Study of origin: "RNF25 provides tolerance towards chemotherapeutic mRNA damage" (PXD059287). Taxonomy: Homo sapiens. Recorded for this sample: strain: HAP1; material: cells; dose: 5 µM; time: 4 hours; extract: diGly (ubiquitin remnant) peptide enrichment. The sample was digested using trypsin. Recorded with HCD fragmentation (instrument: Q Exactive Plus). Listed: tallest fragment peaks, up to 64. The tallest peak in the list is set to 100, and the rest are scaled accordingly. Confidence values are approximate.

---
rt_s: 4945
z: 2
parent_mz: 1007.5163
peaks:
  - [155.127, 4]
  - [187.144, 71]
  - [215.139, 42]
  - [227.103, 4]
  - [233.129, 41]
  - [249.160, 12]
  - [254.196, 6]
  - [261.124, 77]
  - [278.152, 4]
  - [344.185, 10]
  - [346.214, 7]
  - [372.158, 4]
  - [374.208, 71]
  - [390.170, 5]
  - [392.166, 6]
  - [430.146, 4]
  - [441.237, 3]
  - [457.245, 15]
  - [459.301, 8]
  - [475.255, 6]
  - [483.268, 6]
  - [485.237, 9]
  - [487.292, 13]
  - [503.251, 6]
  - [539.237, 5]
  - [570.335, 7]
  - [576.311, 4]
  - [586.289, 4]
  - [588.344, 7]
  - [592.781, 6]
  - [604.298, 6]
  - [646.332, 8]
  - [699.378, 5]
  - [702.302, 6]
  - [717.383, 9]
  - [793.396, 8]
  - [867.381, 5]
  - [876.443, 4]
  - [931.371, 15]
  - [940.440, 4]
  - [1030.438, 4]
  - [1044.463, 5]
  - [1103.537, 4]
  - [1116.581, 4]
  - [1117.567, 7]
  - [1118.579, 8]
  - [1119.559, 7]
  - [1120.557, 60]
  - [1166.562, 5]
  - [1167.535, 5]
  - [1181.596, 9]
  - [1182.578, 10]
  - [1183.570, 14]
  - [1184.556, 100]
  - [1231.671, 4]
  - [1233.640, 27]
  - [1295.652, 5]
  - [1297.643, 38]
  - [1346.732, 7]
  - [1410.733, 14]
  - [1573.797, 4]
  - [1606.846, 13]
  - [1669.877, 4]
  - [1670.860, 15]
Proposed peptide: TLEPYILPFM[+15.9949]FYNDVK[+8.0142], probability 99%
Mass error: +6.5 ppm
Explained intensity: 80%
Backbone bonds with an ion: 12 of 15
Protein match: Structural maintenance of chromosomes flexible hinge domain-containing protein 1 (SMCHD1, A6NHR9)
Protein positions: 1603-1618
Organism: Homo sapiens
Measured neutral mass: 2013.018 Da
Marked peaks: y1 +K[+8.0142] 155.127 | y2 +V 254.196 | y4 +ND 483.268 | y5 +Y 646.332 | y6 +F 793.396 | y7 +M[+15.9949] 940.440 | y9 +PF 1184.556 | y9^2+ 592.781 | y10 +L 1297.643 | y11 +I 1410.733 | y12 +Y 1573.797 | y13 +P 1670.860 | b2 +TL 215.139 | b3 +E 344.185 | b4 +P 441.237 | b5 +Y 604.298 | b6 +I 717.383 | y7-64 876.443 | y9-64 1120.557 | y9-18 1166.562 | y9-17 1167.535 | y10-64 1233.640 | y11-64 1346.732 | y13-64 1606.846 | b5-18 586.289 | b6-18 699.378 | a2 187.144 | int. EP 227.103 | int. PY-28 233.129 | int. PY 261.124 | int. EPY-18 372.158 | int. PYI 374.208 | int. EPY 390.170 | int. PFM[+15.9949] 392.166 | int. PYIL 487.292 | int. LEPY 503.251 | int. PFM[+15.9949]F 539.237 | int. PFM[+15.9949]FY 702.302